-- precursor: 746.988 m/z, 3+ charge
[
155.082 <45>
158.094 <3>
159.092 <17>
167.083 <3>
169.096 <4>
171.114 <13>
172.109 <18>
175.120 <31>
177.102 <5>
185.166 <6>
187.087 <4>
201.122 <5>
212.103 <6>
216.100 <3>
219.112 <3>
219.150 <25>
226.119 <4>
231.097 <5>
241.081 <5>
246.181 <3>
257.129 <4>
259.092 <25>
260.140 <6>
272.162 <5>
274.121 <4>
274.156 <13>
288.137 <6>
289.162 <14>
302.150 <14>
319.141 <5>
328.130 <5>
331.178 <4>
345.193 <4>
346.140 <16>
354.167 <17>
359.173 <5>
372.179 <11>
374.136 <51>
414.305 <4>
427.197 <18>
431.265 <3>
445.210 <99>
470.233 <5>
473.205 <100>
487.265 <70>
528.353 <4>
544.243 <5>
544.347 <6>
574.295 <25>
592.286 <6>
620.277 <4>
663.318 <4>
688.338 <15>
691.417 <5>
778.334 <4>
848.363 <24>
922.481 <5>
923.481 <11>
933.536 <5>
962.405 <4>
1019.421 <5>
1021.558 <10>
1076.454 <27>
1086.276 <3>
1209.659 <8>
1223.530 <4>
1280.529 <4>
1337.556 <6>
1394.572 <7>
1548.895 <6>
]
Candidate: [Gln->pyro-Glu]-QDFVAPGFGGGFGGNC[Carbamidomethyl]NSPTNR
How sure: 0.90
Modifications: cyclisation to pyroglutamate on the N-terminus and carbamidomethylation on C16 | Chemical formula: C96H135N29O32S | Calculated mass: 2237.9549 Da | Intensity explained: 66% | Backbone bonds with an ion: 16 of 21 | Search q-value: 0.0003 | Protein match: laccase (SMACR_06098, A0A8S8ZT16) | Organism: Sordaria macrospora | Residues the ladder does not order: Q1-F3, P6-F8, P19-T20
Annotation:
155.082 int PG
158.094 y1-NH3
169.096 int AP
171.114 int VA
175.120 y1
216.100 int TN
226.119 int APG
289.162 y2
302.150 int PGF
319.141 int GFGG
346.140 a3
359.173 int PGFG
374.136 b3
445.210 a4
470.233 y4-NH3
473.205 b4
487.265 y4
544.243 b5
574.295 y5
688.338 y6
848.363 y7
962.405 y8
1019.421 y9
1076.454 y10
1223.530 y11
1280.529 y12
1337.556 y13
1394.572 y14

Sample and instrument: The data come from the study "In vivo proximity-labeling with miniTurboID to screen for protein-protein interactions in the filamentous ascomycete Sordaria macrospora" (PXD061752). Sample: Sordaria macrospora. The sample: material: mycelium, biotin affinity-enriched proteins; medium: Biomalt maize medium. Proteins were digested with trypsin. MS used: Q Exactive HF. Charge deconvolution was applied to those fragments whose charge was readable.